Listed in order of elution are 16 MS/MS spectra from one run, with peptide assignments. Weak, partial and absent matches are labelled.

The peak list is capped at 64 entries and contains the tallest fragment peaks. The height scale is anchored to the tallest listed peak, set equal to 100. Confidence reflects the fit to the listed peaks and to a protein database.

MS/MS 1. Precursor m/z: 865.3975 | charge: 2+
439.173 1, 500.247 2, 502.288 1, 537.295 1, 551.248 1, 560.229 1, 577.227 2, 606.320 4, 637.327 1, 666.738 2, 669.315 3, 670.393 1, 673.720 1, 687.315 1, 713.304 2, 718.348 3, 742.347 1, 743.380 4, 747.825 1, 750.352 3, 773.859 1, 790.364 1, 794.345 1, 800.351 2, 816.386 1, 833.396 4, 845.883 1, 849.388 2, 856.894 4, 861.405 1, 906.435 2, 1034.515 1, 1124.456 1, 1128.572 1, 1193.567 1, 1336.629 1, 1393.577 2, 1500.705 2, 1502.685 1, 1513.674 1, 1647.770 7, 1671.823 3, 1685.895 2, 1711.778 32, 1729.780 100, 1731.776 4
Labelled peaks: b6-H2O (577.227) | y5 (606.320) | y13-CH4SO++ (718.348) | y6 (743.380) | b13-H2O++ (747.825) | y13++ (750.352) | precursor-CH4SO++ (833.396) | precursor-NH3++ (856.894) | y7 (906.435) | y8 (1034.515) | b10 (1124.456) | y10-CH4SO (1128.572) | y12 (1336.629) | precursor (1729.780)
Proposed sequence: ETYGSGTQYHM[Oxidation]QLAK - probable
Species: Homo sapiens

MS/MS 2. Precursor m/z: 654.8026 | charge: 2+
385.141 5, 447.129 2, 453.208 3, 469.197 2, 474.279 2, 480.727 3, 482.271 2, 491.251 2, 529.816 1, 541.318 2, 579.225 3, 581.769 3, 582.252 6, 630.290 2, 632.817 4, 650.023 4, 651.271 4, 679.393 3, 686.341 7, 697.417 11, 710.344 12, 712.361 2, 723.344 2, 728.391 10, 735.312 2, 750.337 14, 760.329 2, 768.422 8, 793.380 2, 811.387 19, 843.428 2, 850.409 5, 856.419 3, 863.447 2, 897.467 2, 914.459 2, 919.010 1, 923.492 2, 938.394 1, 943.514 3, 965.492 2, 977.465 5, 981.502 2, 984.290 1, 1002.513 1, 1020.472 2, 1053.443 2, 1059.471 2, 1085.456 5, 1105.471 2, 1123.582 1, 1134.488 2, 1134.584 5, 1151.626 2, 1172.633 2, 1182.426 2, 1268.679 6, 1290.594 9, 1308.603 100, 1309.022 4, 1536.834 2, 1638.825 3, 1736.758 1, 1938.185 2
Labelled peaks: b4 (385.141) | y3 (453.208) | y8++ (491.251) | y4 (582.252) | y5 (710.344) | y6-H2O (793.380) | y6 (811.387) | b8 (856.419) | y8 (981.502) | b10 (1134.488) | precursor (1308.603)
Proposed sequence: [Gln->pyro-Glu]-QSEGLTKEYDR - confident
Species: Homo sapiens

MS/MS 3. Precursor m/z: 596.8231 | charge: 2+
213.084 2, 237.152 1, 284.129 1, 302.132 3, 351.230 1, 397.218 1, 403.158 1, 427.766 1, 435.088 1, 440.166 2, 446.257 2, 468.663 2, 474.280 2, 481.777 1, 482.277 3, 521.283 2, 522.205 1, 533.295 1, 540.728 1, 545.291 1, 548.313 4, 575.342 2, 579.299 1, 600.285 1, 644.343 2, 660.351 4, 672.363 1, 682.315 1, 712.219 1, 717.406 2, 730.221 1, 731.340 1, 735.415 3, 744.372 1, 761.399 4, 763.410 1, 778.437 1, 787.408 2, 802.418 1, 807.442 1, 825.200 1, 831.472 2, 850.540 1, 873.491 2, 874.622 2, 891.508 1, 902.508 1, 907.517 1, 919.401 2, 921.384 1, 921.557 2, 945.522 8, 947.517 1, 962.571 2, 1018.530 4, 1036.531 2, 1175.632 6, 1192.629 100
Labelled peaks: b2-H2O (213.084) | b3-H2O (284.129) | b3 (302.132) | y7++ (446.257) | y8++ (481.777) | y5-NH3 (660.351) | y6-NH3 (761.399) | y6 (778.437) | y7-H2O (873.491) | y7 (891.508) | y8-NH3 (945.522) | b9 (1018.530) | precursor (1192.629)
Proposed sequence: TEALTQAFRR - probable
Species: Homo sapiens

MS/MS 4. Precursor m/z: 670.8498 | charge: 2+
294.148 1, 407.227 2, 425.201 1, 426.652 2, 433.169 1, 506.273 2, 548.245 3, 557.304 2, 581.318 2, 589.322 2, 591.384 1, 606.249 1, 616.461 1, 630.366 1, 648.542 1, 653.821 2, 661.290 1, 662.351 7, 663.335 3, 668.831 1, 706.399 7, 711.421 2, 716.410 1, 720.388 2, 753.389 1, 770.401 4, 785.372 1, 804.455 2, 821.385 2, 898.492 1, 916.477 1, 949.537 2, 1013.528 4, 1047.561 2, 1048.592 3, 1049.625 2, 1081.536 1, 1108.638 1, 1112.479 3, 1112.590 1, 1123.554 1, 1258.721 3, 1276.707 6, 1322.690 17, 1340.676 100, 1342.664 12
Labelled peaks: y2 (294.148) | y3 (407.227) | b4-H2O (425.201) | y5-H2O (589.322) | precursor-NH3++ (662.351) | y6-NH3 (753.389) | y6 (770.401) | b7 (821.385) | y7 (898.492) | b8-H2O (916.477) | y8 (1013.528) | b9 (1047.561) | y9-CH4SO (1048.592) | y9 (1112.590)
Proposed sequence: EVVDKYSLIM[Oxidation]K - probable
Species: Homo sapiens

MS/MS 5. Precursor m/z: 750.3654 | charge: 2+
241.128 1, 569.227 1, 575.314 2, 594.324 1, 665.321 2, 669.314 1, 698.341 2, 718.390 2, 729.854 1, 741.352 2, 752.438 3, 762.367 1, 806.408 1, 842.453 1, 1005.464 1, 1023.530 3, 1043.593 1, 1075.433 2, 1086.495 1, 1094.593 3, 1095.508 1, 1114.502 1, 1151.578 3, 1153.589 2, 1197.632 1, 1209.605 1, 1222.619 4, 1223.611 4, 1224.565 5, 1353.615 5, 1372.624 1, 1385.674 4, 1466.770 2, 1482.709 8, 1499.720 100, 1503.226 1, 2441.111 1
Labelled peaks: y4 (575.314) | precursor-H2O++ (741.352) | y6-H2O (842.453) | y7 (1023.530) | y9 (1151.578) | y10 (1222.619) | b10 (1224.565) | b11 (1353.615) | y11 (1385.674) | precursor (1499.720)
Proposed sequence: NYAGAYREWLEK - confident
Species: Homo sapiens

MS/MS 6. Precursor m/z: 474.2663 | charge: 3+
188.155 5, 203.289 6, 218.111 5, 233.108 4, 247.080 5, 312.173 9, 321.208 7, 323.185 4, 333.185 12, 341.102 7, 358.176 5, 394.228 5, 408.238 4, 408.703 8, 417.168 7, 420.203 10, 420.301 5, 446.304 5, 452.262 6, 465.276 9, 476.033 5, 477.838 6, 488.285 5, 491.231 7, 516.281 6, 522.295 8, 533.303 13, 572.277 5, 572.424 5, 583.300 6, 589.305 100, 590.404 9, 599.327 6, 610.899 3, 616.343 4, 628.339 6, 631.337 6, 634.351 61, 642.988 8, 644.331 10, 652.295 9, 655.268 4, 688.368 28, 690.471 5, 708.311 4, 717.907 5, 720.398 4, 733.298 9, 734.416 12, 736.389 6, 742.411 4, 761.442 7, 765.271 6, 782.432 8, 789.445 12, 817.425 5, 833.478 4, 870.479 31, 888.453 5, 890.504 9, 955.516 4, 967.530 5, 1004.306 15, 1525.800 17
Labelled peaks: y3 (333.185) | b7++ (394.228) | y8-NH3++ (408.238) | y5-NH3 (516.281) | y5 (533.303) | b5-NH3 (572.277) | b5 (589.305) | y6-H2O (616.343) | y6 (634.351) | b6 (688.368) | b8-H2O (870.479)
Proposed sequence: RIGFDVVTLSGTR - probable
Species: Homo sapiens

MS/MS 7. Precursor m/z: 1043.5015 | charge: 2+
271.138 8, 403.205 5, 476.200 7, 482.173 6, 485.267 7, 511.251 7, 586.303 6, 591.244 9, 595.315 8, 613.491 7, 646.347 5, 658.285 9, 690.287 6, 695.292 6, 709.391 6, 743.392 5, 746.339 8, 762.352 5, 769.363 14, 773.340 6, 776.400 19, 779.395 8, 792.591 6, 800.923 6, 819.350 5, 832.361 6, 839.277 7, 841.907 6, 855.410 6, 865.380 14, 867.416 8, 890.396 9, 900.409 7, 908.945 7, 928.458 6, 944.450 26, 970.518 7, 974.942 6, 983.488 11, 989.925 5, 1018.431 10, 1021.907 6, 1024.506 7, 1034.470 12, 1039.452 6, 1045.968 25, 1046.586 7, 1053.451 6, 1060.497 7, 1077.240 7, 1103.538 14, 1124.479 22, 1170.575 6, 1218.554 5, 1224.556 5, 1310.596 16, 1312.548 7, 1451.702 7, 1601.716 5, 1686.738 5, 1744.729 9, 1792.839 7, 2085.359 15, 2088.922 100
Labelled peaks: b3 (271.138) | b5 (485.267) | y5 (591.244) | b6-H2O (595.315) | b7 (776.400) | y8 (890.396) | precursor-H2O++ (1034.470) | y9 (1053.451) | y10 (1124.479) | y12 (1310.596) | y14 (1601.716)
Proposed sequence: NGVITQYSVAYEAVDGEDR - probable
Species: Homo sapiens

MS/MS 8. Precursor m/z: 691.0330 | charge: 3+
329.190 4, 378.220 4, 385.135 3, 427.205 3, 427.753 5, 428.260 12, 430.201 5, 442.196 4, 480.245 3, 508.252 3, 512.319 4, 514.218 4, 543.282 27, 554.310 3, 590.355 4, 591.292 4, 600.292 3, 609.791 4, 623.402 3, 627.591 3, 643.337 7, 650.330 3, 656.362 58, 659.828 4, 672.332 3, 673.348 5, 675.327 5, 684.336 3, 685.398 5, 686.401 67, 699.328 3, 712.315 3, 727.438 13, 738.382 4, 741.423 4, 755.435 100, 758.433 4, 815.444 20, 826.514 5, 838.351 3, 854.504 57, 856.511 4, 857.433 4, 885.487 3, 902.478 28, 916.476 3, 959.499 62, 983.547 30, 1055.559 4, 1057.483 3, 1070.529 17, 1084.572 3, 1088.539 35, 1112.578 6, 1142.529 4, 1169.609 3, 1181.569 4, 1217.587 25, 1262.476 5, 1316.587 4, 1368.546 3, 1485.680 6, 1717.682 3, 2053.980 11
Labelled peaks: b7++ (378.220) | b8++ (427.753) | b4 (430.201) | y9++ (480.245) | b5 (543.282) | y11-H2O++ (600.292) | b6 (656.362) | b13-H2O++ (684.336) | y6 (686.401) | a7 (727.438) | b7 (755.435) | y7 (815.444) | b8 (854.504) | y8 (902.478) | y9 (959.499) | b9 (983.547) | y10-H2O (1070.529) | y10 (1088.539) | b10 (1112.578) | b11 (1169.609) | y11 (1217.587)
Proposed sequence: GRSELIVVEEGSEPSELIK - confident
Species: Homo sapiens

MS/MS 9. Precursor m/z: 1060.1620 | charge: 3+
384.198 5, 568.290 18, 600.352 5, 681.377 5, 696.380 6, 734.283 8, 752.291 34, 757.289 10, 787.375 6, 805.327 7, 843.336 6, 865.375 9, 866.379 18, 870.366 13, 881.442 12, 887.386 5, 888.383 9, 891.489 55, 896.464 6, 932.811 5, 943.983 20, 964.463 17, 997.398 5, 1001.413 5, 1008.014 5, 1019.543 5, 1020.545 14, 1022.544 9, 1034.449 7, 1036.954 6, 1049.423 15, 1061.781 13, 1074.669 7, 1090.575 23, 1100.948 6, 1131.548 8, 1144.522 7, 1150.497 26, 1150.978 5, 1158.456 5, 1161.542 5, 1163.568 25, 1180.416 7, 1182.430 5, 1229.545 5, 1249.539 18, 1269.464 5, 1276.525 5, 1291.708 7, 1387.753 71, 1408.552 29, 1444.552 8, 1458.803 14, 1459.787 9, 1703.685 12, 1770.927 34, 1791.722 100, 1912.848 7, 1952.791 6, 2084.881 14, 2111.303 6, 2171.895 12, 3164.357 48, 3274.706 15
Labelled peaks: y8 (891.489) | y9 (1019.543) | y10 (1090.575) | b11 (1180.416) | y13 (1387.753) | b13 (1408.552) | y14 (1458.803) | b16-NH3 (1703.685) | y17 (1770.927) | b17 (1791.722)
Proposed sequence: TPSTM[Oxidation]ENDSSNLDPSQAPSLAQPLVFSNSK - possible

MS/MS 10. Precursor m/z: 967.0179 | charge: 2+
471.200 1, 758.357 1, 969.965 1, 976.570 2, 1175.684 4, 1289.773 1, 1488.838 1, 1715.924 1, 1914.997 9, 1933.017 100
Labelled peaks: b7 (758.357) | y10 (1175.684) | y13 (1488.838) | precursor (1933.017)
Proposed sequence: ESEVAELTVLERPSFVK - possible

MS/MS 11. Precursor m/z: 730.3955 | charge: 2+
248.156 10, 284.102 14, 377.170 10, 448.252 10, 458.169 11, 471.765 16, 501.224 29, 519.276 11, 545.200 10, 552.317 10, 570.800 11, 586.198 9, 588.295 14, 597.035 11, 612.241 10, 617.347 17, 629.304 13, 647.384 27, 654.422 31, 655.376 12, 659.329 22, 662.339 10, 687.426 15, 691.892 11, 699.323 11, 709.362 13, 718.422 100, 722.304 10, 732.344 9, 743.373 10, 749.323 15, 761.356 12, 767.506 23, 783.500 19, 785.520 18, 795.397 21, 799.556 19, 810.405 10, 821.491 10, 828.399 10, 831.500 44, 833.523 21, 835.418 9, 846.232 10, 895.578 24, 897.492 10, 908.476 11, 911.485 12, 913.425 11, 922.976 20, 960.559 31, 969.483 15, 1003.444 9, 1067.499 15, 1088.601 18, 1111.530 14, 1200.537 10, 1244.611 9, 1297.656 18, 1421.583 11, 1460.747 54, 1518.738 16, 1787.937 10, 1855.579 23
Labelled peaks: y8-NH3++ (471.765) | b5 (501.224) | y5 (647.384) | y6-CH4SO (654.422) | y6 (718.422) | y7-CH4SO (767.506) | b8-H2O (795.397) | y7 (831.500) | b9-H2O (908.476) | y9 (1088.601)
Proposed sequence: GSLNEQIALVLM[Oxidation]R - probable
Species: Homo sapiens

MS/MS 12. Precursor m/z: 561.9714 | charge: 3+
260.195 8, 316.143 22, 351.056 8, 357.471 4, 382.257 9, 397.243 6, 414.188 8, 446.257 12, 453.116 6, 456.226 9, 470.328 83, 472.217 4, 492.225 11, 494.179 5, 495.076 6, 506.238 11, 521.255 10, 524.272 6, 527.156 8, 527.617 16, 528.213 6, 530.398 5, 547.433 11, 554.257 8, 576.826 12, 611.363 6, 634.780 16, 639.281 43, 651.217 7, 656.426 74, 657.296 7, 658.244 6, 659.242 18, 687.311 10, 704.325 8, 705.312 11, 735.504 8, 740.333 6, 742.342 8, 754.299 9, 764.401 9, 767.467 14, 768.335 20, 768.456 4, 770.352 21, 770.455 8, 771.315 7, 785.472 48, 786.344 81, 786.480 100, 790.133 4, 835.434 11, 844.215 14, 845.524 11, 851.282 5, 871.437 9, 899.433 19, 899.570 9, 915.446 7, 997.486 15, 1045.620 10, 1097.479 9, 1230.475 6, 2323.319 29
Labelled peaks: y2 (260.195) | int SVPL (397.243) | y4 (470.328) | b5 (639.281) | y6 (656.426) | y7-H2O (767.467) | b6-H2O (768.335) | y7-NH3 (768.456) | y7 (785.472) | b6 (786.344) | b7-CH4SO (835.434) | a7 (871.437) | b7 (899.433) | y9 (1045.620) | b9-H2O (1097.479)
Proposed sequence: KM[Oxidation]FESFIESVPLLK - probable
Species: Homo sapiens

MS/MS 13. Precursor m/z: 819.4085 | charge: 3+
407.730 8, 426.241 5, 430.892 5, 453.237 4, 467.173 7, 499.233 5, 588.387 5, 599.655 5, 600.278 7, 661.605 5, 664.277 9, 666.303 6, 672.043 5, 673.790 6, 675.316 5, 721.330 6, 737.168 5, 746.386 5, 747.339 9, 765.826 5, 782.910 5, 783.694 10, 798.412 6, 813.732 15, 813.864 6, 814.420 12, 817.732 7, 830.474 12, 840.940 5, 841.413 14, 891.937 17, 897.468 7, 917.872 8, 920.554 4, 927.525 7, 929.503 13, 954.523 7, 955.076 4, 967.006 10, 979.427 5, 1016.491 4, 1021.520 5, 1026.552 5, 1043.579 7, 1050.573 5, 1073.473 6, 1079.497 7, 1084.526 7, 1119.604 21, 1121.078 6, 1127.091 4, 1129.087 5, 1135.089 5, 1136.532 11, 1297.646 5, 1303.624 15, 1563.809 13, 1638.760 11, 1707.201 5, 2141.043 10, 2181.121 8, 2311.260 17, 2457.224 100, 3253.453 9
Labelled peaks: b6-CH4SO (600.278) | b6 (664.277) | precursor-NH3+++ (813.732) | y8 (929.503) | y19++ (1119.604) | b10-NH3 (1136.532) | y18 (2181.121)
Proposed sequence: M[Oxidation]AGQM[Oxidation]LLQTFFNIDQISPNKK - possible / NALWHTGNTPGQVRTLWHDPR - unlikely

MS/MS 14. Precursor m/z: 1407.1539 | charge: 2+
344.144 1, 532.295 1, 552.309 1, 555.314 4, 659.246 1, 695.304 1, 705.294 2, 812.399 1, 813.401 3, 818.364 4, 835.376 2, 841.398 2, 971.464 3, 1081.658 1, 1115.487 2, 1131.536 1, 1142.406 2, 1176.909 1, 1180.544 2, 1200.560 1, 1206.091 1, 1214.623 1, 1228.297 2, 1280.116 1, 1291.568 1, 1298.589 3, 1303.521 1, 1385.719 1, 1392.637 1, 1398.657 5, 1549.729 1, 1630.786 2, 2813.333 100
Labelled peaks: b3 (344.144) | y5 (555.314) | y7 (813.401) | b7-NH3 (818.364) | b7 (835.376) | y9 (971.464) | y12 (1298.589) | precursor-NH3++ (1398.657) | b14 (1630.786)
Proposed sequence: LDDYLNTPLLDEIDPDSAEEPPVSR - probable
Species: Homo sapiens

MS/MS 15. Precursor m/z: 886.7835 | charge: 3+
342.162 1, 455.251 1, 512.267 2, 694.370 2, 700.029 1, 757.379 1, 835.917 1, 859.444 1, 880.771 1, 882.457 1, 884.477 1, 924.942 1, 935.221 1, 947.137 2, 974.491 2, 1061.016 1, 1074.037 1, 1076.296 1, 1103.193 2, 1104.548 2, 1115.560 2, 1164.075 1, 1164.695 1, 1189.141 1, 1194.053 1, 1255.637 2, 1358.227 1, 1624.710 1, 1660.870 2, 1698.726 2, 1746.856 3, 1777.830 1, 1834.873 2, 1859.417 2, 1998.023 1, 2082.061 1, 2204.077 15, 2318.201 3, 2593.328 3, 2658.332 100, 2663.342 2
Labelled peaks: b3 (342.162) | b4 (455.251) | b5 (512.267) | b7-H2O (694.370) | precursor-H2O+++ (880.771) | y8 (974.491) | y19++ (1074.037) | y11 (1255.637) | y15 (1746.856) | y20 (2204.077) | precursor (2658.332)
Proposed sequence: [Acetyl]-ADLLGSILSSM[Oxidation]EKPPSLGDQETRR - probable
Species: Homo sapiens

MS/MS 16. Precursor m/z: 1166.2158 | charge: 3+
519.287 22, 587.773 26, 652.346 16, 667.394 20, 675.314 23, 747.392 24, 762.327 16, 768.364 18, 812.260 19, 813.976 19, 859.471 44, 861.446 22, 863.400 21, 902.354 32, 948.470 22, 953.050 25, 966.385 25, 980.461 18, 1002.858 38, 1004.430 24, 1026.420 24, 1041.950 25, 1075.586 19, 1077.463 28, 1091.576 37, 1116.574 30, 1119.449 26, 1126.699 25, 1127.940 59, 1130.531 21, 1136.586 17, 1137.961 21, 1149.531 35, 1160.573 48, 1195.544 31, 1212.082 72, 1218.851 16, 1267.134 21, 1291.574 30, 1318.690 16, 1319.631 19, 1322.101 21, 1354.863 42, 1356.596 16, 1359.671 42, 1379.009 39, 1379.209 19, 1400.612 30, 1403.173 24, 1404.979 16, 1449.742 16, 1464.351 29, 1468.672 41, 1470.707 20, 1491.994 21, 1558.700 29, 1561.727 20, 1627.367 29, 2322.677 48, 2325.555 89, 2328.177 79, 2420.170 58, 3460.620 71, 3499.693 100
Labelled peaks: y5 (675.314) | y6 (762.327) | b9 (859.471) | y9 (1077.463) | precursor-NH3+++ (1160.573) | y21++ (1212.082) | y24++ (1319.631) | y26-NH3++ (1403.173) | y13-H2O (1470.707) | b24 (2420.170)
Proposed sequence: SFAAGIQALGGTNINDAM[Oxidation]LM[Oxidation]AVQLLDSSNQEER - possible

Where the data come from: Sample source (organism): Homo sapiens. The study examines protein persulfidation and total proteome changes in esophageal epithelium across healthy squamous, reflux-exposed (GERD) and metaplastic (Barrett's esophagus) tissue from patients. Experimental models altering hydrogen sulfide levels are also used. Experimental condition: material: esophageal biopsy. The protease here was trypsin. Acquisition was done on timsTOF Pro 2.